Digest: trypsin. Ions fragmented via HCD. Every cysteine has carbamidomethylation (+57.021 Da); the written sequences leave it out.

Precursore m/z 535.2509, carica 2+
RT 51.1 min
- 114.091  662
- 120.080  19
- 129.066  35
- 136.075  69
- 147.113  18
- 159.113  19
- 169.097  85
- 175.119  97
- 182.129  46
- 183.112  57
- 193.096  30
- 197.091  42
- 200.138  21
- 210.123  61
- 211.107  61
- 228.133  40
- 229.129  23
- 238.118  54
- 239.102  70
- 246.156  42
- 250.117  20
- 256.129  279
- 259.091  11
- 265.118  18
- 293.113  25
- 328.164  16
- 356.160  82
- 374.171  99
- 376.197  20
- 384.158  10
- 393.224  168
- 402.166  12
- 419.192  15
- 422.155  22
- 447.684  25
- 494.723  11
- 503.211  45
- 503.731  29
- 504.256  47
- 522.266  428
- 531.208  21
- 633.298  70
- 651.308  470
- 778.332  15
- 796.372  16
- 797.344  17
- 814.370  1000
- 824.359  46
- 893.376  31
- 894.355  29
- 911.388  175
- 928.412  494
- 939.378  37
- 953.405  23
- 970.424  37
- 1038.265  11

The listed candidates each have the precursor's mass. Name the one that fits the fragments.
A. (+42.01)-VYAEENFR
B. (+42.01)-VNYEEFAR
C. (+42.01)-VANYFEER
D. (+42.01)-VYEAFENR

The answer is B, (+42.01)-VNYEEFAR. A count of matched b and y ions gives 2 for A, 9 for B, 2 for C and 2 for D.

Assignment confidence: 0.99
Labelled peaks:
114.091,a1
120.080,F immonium
136.075,Y immonium
175.119,y1
228.133,a2
229.129,y2-17
238.118,b2-18
239.102,b2-17
246.156,y2
256.129,b2
259.091,EE internal
265.118,YE-28 internal
293.113,YE internal
376.197,y3-17
393.224,y3
402.166,b3-17
419.192,b3
422.155,YEE internal
504.256,y4-18
522.266,y4
531.208,b4-17
633.298,y5-18
651.308,y5
797.344,y6-17
814.370,y6
911.388,y7-17
928.412,y7